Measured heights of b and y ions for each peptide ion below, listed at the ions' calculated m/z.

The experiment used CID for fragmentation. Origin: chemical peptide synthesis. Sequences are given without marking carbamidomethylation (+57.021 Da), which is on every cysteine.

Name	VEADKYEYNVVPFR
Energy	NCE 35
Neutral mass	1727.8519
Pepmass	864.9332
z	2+
peak | Mass | I(rel) | Ion
---: | ---: | ---: | ---:
1 | 300.155 | 600 | b3
2 | 322.187 | 100 | y2
3 | 415.182 | 1500 | b4
4 | 419.240 | 9999 | y3
5 | 447.745 | 400 | y7^2
6 | 499.727 | 300 | b8^2
7 | 512.267 | 400 | y8^2
8 | 518.309 | 6098 | y4
9 | 543.277 | 700 | b5
10 | 556.748 | 400 | b9^2
11 | 593.798 | 400 | y9^2
12 | 606.283 | 800 | b10^2
13 | 617.377 | 2099 | y5
14 | 655.817 | 700 | b11^2
15 | 657.846 | 1800 | y10^2
16 | 704.343 | 900 | b12^2
17 | 706.341 | 2500 | b6
18 | 715.359 | 1600 | y11^2
19 | 731.420 | 4399 | y6
20 | 750.878 | 6298 | y12^2
21 | 777.877 | 300 | b13^2
22 | 815.399 | 1999 | y13^2
23 | 835.383 | 1899 | b7
24 | 894.483 | 3798 | y7
25 | 998.447 | 2500 | b8
26 | 1023.526 | 6000 | y8
27 | 1112.490 | 500 | b9
28 | 1186.589 | 9198 | y9
29 | 1211.558 | 3000 | b10
30 | 1310.626 | 5097 | b11
31 | 1314.684 | 600 | y10
32 | 1429.711 | 500 | y11
33 | 1500.748 | 900 | y12
34 | 1554.747 | 1100 | b13
35 | 1629.791 | 100 | y13
//

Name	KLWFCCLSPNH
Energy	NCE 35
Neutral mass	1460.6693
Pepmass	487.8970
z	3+
peak | Mass | I(rel) | Ion
---: | ---: | ---: | ---:
1 | 156.077 | 500 | y1
2 | 184.090 | 300 | y3^2
3 | 227.606 | 1000 | y4^2
4 | 242.186 | 500 | b2
5 | 270.120 | 500 | y2
6 | 284.148 | 400 | y5^2
7 | 364.163 | 900 | y6^2
8 | 367.172 | 5200 | y3
9 | 368.186 | 1999 | b5^2
10 | 428.266 | 1400 | b3
11 | 444.179 | 1999 | y7^2
12 | 448.201 | 2099 | b6^2
13 | 454.204 | 9999 | y4
14 | 504.743 | 5097 | b7^2
15 | 517.713 | 1999 | y8^2
16 | 548.259 | 6401 | b8^2
17 | 567.289 | 4099 | y5
18 | 575.334 | 1700 | b4
19 | 610.752 | 1700 | y9^2
20 | 653.807 | 600 | b10^2
21 | 667.294 | 800 | y10^2
22 | 727.319 | 1200 | y6
23 | 735.365 | 800 | b5
24 | 895.395 | 900 | b6
25 | 1008.479 | 500 | b7
//

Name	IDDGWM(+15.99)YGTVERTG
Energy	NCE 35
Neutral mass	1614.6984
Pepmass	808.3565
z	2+
peak | Mass | I(rel) | Ion
---: | ---: | ---: | ---:
1 | 333.188 | 1700 | y3
2 | 344.145 | 1100 | b3
3 | 360.188 | 600 | y7^2
4 | 462.231 | 3899 | y4
5 | 561.299 | 3601 | y5
6 | 587.246 | 800 | b5
7 | 608.277 | 300 | y10^2
8 | 662.347 | 2700 | y6
9 | 694.301 | 3000 | y12^2
10 | 719.368 | 9999 | y7
11 | 720.317 | 6201 | b12^2
12 | 734.281 | 4199 | b6
13 | 751.814 | 1500 | y13^2
14 | 770.840 | 3000 | b13^2
15 | 882.432 | 7597 | y8
16 | 897.345 | 2400 | b7
17 | 954.366 | 400 | b8
18 | 1029.467 | 3000 | y9
19 | 1055.414 | 1300 | b9
20 | 1154.482 | 1500 | b10
21 | 1215.546 | 1899 | y10
22 | 1272.568 | 2099 | y11
23 | 1283.525 | 400 | b11
24 | 1439.626 | 200 | b12
//

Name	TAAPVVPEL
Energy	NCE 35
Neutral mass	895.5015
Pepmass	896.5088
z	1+
peak | Mass | I(rel) | Ion
---: | ---: | ---: | ---:
1 | 358.197 | 1600 | y3
2 | 440.250 | 600 | b5
3 | 457.266 | 400 | y4
4 | 539.319 | 9999 | b6
5 | 636.372 | 200 | b7
6 | 653.387 | 3701 | y6
7 | 724.424 | 1000 | y7
8 | 765.414 | 1100 | b8
//

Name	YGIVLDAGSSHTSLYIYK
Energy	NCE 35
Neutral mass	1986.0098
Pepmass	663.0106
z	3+
peak | Mass | I(rel) | Ion
---: | ---: | ---: | ---:
1 | 221.092 | 400 | b2
2 | 334.176 | 900 | b3
3 | 433.245 | 500 | b4
4 | 444.247 | 200 | y7^2
5 | 546.329 | 400 | b5
6 | 586.324 | 200 | y4
7 | 599.809 | 200 | y10^2
8 | 601.296 | 100 | b12^2
9 | 628.320 | 600 | y11^2
10 | 644.812 | 1000 | b13^2
11 | 699.408 | 100 | y5
12 | 701.354 | 100 | b14^2
13 | 721.352 | 2800 | y13^2
14 | 732.393 | 200 | b7
15 | 777.894 | 6899 | y14^2
16 | 786.440 | 300 | y6
17 | 789.414 | 100 | b8
18 | 827.428 | 9999 | y15^2
19 | 883.970 | 2300 | y16^2
20 | 887.487 | 300 | y7
21 | 912.481 | 1899 | y17^2
//

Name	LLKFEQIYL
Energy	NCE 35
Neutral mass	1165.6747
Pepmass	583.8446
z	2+
peak | Mass | I(rel) | Ion
---: | ---: | ---: | ---:
1 | 227.175 | 700 | b2
2 | 295.165 | 5600 | y2
3 | 355.270 | 1000 | b3
4 | 408.249 | 800 | y3
5 | 436.766 | 600 | b7^2
6 | 470.761 | 300 | y7^2
7 | 502.339 | 400 | b4
8 | 518.297 | 7997 | b8^2
9 | 527.303 | 400 | y8^2
10 | 536.308 | 1400 | y4
11 | 631.381 | 1800 | b5
12 | 665.350 | 200 | y5
13 | 759.440 | 2300 | b6
14 | 812.419 | 1100 | y6
15 | 872.524 | 9999 | b7
16 | 940.514 | 2700 | y7
17 | 1035.587 | 1999 | b8
18 | 1053.598 | 200 | y8
//

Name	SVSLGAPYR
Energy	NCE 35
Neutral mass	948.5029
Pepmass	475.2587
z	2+
peak | Mass | I(rel) | Ion
---: | ---: | ---: | ---:
1 | 187.108 | 2600 | b2
2 | 274.140 | 1000 | b3
3 | 382.208 | 3401 | y7^2
4 | 387.224 | 1500 | b4
5 | 431.743 | 300 | y8^2
6 | 435.235 | 3798 | y3
7 | 444.245 | 1100 | b5
8 | 506.272 | 2199 | y4
9 | 515.282 | 1100 | b6
10 | 563.294 | 9999 | y5
11 | 676.378 | 1500 | y6
12 | 763.410 | 9301 | y7
//